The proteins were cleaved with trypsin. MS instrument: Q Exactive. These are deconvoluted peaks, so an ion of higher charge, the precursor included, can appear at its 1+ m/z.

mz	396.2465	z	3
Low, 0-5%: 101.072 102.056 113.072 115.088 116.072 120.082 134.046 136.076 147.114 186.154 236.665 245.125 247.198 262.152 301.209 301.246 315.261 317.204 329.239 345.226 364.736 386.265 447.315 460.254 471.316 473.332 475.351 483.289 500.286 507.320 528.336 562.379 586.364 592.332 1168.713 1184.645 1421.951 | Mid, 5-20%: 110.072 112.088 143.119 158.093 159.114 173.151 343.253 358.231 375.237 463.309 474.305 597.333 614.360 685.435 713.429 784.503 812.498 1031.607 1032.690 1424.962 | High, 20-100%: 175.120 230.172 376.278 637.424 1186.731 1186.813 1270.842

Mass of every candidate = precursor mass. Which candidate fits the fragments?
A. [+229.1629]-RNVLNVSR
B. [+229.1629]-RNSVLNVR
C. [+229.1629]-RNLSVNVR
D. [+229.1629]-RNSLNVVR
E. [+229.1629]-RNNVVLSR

E: [+229.1629]-RNNVVLSR.

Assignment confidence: 0.99
Fragment annotation:
cleaved tag: 230.17
prec: 1186.73
y_1: 175.12
y_3: 375.24
a_4: 685.44
y_4: 474.31
y_1-NH3: 158.09
immonium R-NH3: 112.09
b_5: 812.50
b_3-NH3: 597.33
b_3: 614.36
b_4: 713.43
a_5: 784.50
a_3: 586.36
y_2: 262.15
b_2-NH3: 483.29
y_2-NH3: 245.13